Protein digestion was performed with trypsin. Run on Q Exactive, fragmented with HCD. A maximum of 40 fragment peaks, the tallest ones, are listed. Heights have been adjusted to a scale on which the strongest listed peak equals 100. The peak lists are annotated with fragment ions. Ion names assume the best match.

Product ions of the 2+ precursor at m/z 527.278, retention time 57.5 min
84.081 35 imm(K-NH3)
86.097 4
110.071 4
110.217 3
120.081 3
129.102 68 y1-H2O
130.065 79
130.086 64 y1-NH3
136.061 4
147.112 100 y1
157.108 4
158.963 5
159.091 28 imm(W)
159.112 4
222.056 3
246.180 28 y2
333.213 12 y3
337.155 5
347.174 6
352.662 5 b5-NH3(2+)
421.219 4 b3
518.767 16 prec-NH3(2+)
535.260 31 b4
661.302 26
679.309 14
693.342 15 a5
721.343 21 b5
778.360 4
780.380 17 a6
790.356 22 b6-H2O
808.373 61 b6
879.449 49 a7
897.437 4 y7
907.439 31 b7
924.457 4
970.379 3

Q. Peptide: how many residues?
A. 8 residues.

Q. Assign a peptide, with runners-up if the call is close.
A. {"RTYNWSVK": "99%"}

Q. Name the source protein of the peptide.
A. Large ribosomal subunit protein eL37z (RPL37A, Q8LFH7), residues 45 to 52; number of other genes with the same peptide: 3.